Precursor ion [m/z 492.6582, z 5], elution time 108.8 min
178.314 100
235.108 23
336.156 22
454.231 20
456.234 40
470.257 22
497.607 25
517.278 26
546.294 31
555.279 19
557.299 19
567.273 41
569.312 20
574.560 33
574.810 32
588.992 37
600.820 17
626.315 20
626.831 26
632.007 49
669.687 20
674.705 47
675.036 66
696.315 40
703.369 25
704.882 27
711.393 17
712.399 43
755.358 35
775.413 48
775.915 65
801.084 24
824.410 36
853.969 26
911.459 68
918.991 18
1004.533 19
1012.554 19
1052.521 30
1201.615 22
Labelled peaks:
| m/z | ion |
|---|---|
| 567.273 | z4 |
| 696.315 | z5 |
| 824.410 | z6 |
| 1052.521 | z8 |
| 775.413 | z12(2+) |
| 517.278 | z12(3+) |
| 569.312 | z13(3+) |
| 669.687 | z16(3+) |
| 703.369 | z17(3+) |
| 235.108 | b2 |
| 336.156 | b3 |
| 454.231 | c4 |
| 555.279 | c5 |
| 626.315 | c6 |
| 755.358 | c7 |
| 911.459 | c8 |
| 456.234 | c8(2+) |
| 626.831 | c11(2+) |
| 704.882 | c12(2+) |
| 470.257 | c12(3+) |
| 546.294 | c14(3+) |
| 588.992 | c15(3+) |
| 632.007 | c16(3+) |
| 674.705 | c17(3+) |
| 712.399 | c18(3+) |
| 675.036 | c17(3+) M+1 |
| 775.915 | z12(2+) M+1 |
Proposed peptide: SFTTTAEREIVRDIKEKLC(cam)Y (prob. 0.99)
Mods: carbamidomethylation on C19 | Calculated monoisotopic mass: 2458.2526 Da | Mass error: +0.8 ppm | Intensity explained: 72% | Backbone bonds with an ion: 14 of 19 | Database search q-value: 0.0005 | Precursor neutral mass: 2458.255 Da | Residues the ladder does not order: S1-F2, E9-V11, D13-I14, C19-Y20

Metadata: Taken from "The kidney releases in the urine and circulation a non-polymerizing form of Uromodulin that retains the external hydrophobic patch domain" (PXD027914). Species: Homo sapiens. The sample: method: Orbitrap Fusion Lumos, chymotrypsin digest, EThcD. Digestion: chymotrypsin. Peptides were fragmented with EThcD.